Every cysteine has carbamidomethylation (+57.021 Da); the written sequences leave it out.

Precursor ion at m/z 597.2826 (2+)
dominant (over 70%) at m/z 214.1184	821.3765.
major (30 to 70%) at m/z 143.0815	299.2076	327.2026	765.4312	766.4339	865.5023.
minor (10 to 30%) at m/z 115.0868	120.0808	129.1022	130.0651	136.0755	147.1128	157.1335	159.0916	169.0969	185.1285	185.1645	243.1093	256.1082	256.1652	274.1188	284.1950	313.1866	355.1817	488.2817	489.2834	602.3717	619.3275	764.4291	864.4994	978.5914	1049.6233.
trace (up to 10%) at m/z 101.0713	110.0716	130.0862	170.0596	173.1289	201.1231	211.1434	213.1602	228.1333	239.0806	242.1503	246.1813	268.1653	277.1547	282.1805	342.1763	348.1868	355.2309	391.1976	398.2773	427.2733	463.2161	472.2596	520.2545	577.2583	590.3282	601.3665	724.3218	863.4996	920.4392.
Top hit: WSVPFNDGGSK
Certainty: confident
Other candidates: none close
PTMs: none | Error: -0.5 ppm | Explained intensity: 21% | Bond coverage: 7 of 10 | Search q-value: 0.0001 | Source protein: Titin isoform X1 (ttn.2, A0AC58GHF7) | Protein positions: 27654-27664 | Residues the ladder does not order: W1-S2, G8-S10
Matched peaks:
120.0808 imm F
129.1022 y1-H2O+
130.0862 y1-NH3+
147.1128 y1+
159.0916 imm W
256.1082 b2-H2O+
274.1188 b2+
348.1868 y4+
355.1817 b3-H2O+
463.2161 y5+
577.2583 y6+
724.3218 y7+
821.3765 y8+
920.4392 y9+

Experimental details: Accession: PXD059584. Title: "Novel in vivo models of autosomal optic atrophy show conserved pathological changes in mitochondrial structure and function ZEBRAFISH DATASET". Species sampled: Danio rerio. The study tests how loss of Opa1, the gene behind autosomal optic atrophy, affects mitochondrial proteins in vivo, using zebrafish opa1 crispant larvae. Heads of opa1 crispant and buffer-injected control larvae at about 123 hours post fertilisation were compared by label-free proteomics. The digestion used trypsin. Instrument for these spectra: Q Exactive. Charge deconvolution was applied to those fragments whose charge was readable.